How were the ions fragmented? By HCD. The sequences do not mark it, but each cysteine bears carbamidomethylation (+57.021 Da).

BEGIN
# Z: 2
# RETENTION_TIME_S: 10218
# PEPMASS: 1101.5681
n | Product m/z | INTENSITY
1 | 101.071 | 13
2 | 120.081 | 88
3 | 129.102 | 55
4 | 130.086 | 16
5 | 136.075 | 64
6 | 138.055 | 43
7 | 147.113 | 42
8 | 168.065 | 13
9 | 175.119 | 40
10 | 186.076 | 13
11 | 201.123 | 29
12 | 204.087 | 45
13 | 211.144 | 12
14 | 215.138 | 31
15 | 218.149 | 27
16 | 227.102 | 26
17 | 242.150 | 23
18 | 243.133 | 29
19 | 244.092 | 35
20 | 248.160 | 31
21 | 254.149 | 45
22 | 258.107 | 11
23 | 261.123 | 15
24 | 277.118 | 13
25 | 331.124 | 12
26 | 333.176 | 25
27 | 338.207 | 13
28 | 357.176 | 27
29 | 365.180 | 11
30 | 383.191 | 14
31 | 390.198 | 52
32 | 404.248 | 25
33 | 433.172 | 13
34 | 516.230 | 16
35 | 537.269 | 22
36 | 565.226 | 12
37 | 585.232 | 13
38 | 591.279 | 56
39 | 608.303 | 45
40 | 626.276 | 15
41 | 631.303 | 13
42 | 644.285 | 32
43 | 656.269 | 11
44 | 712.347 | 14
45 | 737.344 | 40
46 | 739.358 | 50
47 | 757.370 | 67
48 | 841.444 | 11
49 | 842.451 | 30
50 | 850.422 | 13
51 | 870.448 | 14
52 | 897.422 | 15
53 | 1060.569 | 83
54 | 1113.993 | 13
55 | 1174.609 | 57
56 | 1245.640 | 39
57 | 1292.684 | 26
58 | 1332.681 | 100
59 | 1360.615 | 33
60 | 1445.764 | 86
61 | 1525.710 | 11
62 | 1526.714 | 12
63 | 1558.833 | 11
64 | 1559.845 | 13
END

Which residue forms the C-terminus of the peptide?
K, that is, lysine.

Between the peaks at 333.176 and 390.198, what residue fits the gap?
Subtraction gives 57.022, which matches the residue mass of glycine (G) (57.021).

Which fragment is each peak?
147.11 is y1, 218.15 is y2, 333.18 is y3, 390.20 is y4, 537.27 is y5, 608.30 is y6, 737.34 is y7, 850.42 is y8, 1060.57 is y10, 1174.61 is y11, 1245.64 is y12, 1332.68 is y13, 1445.76 is y14, 1558.83 is y15, 516.23 is b5, 644.29 is b6, 757.37 is b7, 870.45 is b8, 129.10 is y1-18, 130.09 is y1-17, 201.12 is y2-17, 591.28 is y6-17, 254.15 is b3-18, 383.19 is b4-18, 626.28 is b6-18, 739.36 is b7-18, 211.14 is internal PL, 215.14 is internal TL, 242.15 is internal QI, 243.13 is internal LE, 244.09 is internal DQ, 357.18 is internal DQI, 101.07 is immonium Q, 120.08 is immonium F, 1559.85 is y15 iso1

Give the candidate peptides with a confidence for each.
GTLEDQIISANPLLEAFGN[Deamidated]AK
How sure: 0.99
Close rivals: none close

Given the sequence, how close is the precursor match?
A theoretical m/z of 1101.5681 puts the error at 0.0 ppm.